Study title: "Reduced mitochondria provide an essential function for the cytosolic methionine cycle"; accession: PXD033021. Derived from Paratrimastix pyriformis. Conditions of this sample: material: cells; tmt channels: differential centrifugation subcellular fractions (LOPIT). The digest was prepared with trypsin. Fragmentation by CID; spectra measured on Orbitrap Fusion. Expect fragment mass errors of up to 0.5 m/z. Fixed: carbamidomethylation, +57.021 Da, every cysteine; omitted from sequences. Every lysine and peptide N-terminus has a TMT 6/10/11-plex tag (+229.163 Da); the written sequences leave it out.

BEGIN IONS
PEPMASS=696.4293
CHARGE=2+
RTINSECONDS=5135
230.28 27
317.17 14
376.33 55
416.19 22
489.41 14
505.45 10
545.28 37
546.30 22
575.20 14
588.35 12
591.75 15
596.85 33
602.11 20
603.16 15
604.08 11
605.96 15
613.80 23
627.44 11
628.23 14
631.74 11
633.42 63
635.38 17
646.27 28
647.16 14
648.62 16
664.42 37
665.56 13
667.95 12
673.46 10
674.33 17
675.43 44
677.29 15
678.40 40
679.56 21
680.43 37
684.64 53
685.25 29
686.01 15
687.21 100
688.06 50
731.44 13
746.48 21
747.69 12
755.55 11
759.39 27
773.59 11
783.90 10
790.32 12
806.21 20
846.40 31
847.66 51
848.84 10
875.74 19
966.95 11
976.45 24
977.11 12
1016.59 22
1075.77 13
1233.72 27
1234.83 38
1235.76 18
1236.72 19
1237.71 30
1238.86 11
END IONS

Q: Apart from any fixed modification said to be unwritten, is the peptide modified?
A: No.

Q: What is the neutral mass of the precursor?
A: Evaluating 2 × (m/z − 1.00728) gives 1390.844 Da.

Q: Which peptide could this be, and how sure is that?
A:
1. SVETISGLK (confidence 99%)

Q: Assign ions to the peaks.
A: 687.21 precursor-H2O^2, 633.42 y4, 376.33 y1, 847.66 y6, 545.28 b3, 846.40 b6, 646.27 b4, 759.39 b5, 976.45 y7, 546.30 y3, 1016.59 b8, 416.19 b2, 746.48 y5, 489.41 y2, 628.23 b4-H2O, 647.16 b4 isotope, 317.17 b1, 731.44 a5, 848.84 y6 isotope

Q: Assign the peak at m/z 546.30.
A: The ion y3 gives the peak at m/z 546.30; it corresponds to the last 3 residues (GLK), charge 1+.

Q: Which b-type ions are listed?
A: b1, b2, b3, b4, b5, b6 and b8.